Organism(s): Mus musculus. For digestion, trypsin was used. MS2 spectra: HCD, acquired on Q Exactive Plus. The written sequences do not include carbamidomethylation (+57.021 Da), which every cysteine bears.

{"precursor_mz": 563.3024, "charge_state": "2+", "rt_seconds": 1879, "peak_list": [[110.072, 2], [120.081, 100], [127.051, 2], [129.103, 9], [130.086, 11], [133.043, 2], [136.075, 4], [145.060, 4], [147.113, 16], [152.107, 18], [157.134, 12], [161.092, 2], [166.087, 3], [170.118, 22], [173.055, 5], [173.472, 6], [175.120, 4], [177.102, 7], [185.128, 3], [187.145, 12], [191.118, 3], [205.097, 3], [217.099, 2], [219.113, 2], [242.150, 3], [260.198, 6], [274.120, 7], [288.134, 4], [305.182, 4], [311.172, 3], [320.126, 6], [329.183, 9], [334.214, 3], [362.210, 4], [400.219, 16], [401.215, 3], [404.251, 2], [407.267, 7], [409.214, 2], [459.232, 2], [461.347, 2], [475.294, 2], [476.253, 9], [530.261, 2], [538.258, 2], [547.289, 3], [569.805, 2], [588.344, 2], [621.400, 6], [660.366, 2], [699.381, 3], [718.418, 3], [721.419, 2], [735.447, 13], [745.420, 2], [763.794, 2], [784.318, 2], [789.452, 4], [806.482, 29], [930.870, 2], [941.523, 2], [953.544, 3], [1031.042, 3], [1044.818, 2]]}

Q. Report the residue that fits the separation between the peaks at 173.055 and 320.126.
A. The gap equals 147.071 and corresponds to phenylalanine (F), which has a residue mass of 147.068.

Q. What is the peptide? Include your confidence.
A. DGFANK[+86.0368]FIK (high, 90%)

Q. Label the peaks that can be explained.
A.
Imm-F: 120.08
y6+: 806.48
internal-ANK[+86.0368]: 400.22
y1+: 147.11
y5+: 735.45
y1-NH3+: 130.09
internal-NK[+86.0368]: 329.18
y1-H2O+: 129.10
internal-NK[+86.0368]F: 476.25
internal-GF-CO: 177.10
y3+: 407.27
b3+: 320.13
y4+: 621.40
y2+: 260.20
b2+: 173.06
a2+: 145.06
internal-K[+86.0368]F: 362.21
y6-NH3+: 789.45
internal-FA-CO: 191.12
internal-FANK[+86.0368]: 547.29
internal-GF: 205.10
y7+: 953.54
y5-NH3+: 718.42
internal-K[+86.0368]F-CO: 334.21
internal-K[+86.0368]FI: 475.29
internal-FA: 219.11

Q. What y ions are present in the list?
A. y1, y2, y3, y4, y5, y6 and y7.